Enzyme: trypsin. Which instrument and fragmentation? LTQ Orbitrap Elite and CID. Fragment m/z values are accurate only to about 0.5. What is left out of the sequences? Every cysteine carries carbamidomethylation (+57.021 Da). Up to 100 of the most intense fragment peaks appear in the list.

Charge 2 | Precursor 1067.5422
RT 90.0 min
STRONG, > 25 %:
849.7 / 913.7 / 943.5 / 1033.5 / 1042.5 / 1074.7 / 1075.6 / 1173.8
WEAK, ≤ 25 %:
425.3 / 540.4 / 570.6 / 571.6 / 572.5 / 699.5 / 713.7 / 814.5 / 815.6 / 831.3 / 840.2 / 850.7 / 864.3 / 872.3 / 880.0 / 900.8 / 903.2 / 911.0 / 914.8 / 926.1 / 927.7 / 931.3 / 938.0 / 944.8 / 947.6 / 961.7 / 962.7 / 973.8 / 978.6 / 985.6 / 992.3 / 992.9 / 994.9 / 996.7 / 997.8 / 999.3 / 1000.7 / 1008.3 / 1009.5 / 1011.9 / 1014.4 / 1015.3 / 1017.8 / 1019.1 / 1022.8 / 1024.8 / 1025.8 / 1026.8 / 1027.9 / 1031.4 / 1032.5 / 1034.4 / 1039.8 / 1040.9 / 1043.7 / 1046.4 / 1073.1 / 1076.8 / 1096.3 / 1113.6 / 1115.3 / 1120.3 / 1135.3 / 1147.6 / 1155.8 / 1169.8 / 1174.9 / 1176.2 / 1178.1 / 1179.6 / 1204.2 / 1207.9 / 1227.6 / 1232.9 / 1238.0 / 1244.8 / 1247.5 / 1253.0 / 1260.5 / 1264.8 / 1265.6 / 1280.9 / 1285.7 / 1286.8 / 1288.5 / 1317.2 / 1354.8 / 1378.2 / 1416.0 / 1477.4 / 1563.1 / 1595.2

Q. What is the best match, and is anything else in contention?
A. ESLELM(ox)ELVPQPLVDSYR (secure)

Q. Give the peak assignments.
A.
425.3	y3
540.4	y4
572.5	b5
699.5	y12-H2O 2+
849.7	y7
850.7	y7 M+1
903.2	y15 2+
943.5	b8-H2O
961.7	b8
962.7	b8 M+1
1074.7	y9
1075.6	y9 M+1
1155.8	y10-H2O
1173.8	y10
1174.9	y10 M+1
1285.7	b11
1286.8	y11
1416.0	y12
1563.1	y13
1595.2	b14

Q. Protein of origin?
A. Tumor protein p73 (TP73, O15350), residues 373 to 390.

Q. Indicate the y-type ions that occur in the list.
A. y3, y4, y7, y9, y10, y11, y12, y13 and y15.